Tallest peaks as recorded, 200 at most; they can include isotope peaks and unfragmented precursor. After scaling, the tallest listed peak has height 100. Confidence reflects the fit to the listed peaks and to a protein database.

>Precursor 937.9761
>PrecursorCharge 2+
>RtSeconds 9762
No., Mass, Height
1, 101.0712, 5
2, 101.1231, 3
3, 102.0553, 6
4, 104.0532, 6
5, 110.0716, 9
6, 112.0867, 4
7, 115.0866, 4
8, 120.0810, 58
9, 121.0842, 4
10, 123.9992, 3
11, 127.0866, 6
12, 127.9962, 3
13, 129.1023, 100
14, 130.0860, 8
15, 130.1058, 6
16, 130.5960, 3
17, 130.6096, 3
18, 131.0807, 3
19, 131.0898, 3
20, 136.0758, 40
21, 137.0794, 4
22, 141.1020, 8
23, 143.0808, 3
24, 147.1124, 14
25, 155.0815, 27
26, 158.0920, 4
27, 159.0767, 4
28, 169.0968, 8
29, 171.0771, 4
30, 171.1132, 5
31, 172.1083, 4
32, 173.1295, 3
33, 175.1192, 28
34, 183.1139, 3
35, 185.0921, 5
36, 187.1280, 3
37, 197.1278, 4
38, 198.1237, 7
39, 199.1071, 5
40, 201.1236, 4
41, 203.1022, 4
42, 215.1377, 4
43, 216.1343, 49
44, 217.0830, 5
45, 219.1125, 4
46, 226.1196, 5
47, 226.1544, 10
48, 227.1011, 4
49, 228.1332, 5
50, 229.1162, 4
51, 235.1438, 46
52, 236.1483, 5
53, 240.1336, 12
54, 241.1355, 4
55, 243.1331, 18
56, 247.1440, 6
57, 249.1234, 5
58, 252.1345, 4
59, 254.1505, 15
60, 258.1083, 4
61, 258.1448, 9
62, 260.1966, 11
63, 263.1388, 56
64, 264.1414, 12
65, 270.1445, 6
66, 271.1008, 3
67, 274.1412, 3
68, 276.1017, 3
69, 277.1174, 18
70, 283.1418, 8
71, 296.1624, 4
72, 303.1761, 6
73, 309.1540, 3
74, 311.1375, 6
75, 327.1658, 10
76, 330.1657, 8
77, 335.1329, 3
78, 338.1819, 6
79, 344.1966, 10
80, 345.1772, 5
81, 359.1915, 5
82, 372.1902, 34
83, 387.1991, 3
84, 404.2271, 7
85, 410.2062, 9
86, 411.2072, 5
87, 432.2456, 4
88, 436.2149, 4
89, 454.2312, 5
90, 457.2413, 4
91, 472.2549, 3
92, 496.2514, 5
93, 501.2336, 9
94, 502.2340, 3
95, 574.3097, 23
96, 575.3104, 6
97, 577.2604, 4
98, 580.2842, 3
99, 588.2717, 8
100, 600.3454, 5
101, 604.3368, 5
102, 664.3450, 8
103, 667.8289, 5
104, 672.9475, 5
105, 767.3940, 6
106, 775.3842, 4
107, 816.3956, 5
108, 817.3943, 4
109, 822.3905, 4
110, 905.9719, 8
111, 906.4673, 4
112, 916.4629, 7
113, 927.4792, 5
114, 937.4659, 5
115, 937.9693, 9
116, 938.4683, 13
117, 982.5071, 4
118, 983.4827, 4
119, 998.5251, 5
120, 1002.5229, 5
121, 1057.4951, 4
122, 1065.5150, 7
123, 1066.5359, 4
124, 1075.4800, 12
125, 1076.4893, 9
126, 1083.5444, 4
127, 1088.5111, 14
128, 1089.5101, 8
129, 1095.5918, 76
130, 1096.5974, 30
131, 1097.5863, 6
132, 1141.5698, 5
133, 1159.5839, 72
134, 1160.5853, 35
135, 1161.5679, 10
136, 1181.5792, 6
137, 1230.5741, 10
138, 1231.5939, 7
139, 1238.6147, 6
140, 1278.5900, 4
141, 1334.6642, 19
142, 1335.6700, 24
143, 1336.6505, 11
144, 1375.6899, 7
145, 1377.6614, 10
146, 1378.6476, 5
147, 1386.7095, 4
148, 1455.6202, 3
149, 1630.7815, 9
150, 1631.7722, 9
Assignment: (pyro)-QFLESKPANNVLM(ox)TGAR (prob. 0.99)
Modified residues: cyclisation to pyroglutamate on the N-terminus and oxidation on M13
Chemical formula: C81H131N23O26S
Calculated mass: 1873.9356 Da
Matched intensity: 33%
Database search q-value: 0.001
Protein: PF05673 family protein (L490_4250, A0ABR4RJ77)
Position in protein: 79-95
Order not shown by the fragments: Q1-L3, P7-A8, N9-V11, L12-M13, G15-A16
What each peak is: 101.0712 imm(Q), 102.0553 imm(E), 104.0532 imm(M), 112.0867 imm(R-NH3), 120.0810 imm(F), 121.0842 imm(F) M+1, 158.0920 y1-NH3, 175.1192 y1, 283.1418 PAN internal, 303.1761 y3, 327.1658 ESK-H2O internal, 330.1657 LES internal, 344.1966 a3, 345.1772 ESK internal, 372.1902 b3, 387.1991 y4-NH3, 404.2271 y4, 496.2514 y9^2+, 501.2336 b4, 502.2340 b4 M+1, 588.2717 b5, 600.3454 y6-CH4SO, 664.3450 y6, 905.9719 prec-CH4SO^2+, 906.4673 prec-CH4SO^2+ M+1, 937.9693 prec^2+, 938.4683 prec^2+ M+1, 1095.5918 y11-CH4SO, 1096.5974 y11-CH4SO M+1, 1141.5698 y11-H2O, 1159.5839 y11, 1160.5853 y11 M+1
Likely also present: VYFEPGPTTNYATGDLK/2 at m/z 936.96, with 147.1124 y1, 260.1966 y2, 263.1388 b2, 410.2062 b3, 432.2456 y4, 767.3940 y7, 1334.6642 y13

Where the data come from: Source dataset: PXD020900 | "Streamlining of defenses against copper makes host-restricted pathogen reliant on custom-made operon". Source organism: Bordetella bronchiseptica. The study examines how Bordetella species cope with copper excess. Bacteria grown in Stainer-Scholte medium with or without 2 mM CuSO4 were analysed by shotgun proteomics of soluble and insoluble fractions to find copper-induced proteins. Recorded for this sample: material: cells; medium: Stainer-Scholte medium. The protease here was trypsin. Note that the instrument was Q Exactive.